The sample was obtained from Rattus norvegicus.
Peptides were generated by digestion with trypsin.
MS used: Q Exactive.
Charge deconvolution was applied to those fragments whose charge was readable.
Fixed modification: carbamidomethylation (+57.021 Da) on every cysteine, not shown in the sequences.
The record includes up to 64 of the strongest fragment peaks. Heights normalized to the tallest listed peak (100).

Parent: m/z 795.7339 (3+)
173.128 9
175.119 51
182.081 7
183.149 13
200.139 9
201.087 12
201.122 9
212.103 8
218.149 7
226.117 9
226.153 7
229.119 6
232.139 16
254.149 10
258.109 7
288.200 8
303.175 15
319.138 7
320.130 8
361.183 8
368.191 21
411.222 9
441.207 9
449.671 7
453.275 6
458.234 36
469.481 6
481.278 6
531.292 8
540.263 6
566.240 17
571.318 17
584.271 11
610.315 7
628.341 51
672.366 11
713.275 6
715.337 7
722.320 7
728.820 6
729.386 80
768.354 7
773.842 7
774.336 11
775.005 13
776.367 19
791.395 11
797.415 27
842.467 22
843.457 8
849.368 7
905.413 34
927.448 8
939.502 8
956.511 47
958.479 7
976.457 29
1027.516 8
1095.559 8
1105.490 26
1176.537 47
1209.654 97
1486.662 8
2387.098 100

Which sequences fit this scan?
1. EAHPMPLEAEAPGVNLGTLPEGR (99%)

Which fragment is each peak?
175.12,y1
201.09,b2
226.12,int APG
232.14,y2
254.15,int PGV
320.13,b3-H2O
361.18,y3
368.19,int PGVN
411.22,int PLEA
441.21,y4-NH3
458.23,y4
481.28,int PGVNL
540.26,int PLEAE
566.24,b5
571.32,y5
672.37,y6
715.34,b14^2
729.39,y7
776.37,b7
842.47,y8
905.41,b8
939.50,y9-NH3
956.51,y9
976.46,b9
1095.56,y11-NH3
1105.49,b10
1176.54,b11
1209.65,y12